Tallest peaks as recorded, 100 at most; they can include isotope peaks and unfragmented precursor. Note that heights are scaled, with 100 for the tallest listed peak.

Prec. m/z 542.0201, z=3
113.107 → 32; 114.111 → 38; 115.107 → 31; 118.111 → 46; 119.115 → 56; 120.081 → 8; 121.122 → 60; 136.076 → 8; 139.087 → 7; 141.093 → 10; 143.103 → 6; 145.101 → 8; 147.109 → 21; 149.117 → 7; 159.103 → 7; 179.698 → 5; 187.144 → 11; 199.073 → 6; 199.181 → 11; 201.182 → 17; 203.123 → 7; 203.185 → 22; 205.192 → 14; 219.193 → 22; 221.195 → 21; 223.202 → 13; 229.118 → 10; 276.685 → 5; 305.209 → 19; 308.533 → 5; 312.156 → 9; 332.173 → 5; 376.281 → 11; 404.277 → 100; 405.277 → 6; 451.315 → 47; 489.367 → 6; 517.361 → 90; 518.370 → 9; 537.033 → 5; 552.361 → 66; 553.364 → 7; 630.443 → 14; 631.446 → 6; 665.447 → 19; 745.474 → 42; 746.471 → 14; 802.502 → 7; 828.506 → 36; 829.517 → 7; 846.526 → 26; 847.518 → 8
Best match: (+304.21)-VIIDTLITK(+304.21)
Confidence: 0.99
Elemental formula: C61[13C]14H134N16[15N]2O20
Precursor error: -2.9 ppm
Matched intensity: 73%
Backbone bonds with an ion: 8 of 8
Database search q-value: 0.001
Observed mass: 1623.038 Da
Assigned peaks:
451.32	y1 +K(+304.21)
552.36	y2 +T
276.69	y2++
665.45	y3 +I
404.28	b1 +(+304.21)-V
517.36	b2 +I
630.44	b3 +I
745.47	b4 +D
846.53	b5 +T
828.51	b5-H2O
376.28	a1
489.37	a2
229.12	internal ID
305.21	tag ion
113.11	reporter
114.11	reporter
115.11	reporter
118.11	reporter
119.12	reporter
121.12	reporter
405.28	b1 13C
553.36	y2 13C
631.45	b3 13C
746.47	b4 13C

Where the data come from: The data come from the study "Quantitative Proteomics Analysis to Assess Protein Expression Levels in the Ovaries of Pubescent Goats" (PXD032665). Organism(s): Capra hircus. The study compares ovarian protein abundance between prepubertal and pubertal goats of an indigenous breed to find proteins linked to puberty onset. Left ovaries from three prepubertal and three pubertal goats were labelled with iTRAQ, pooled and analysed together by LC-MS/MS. The enzyme used for digestion was trypsin. What were the spectra measured on? Q Exactive HF.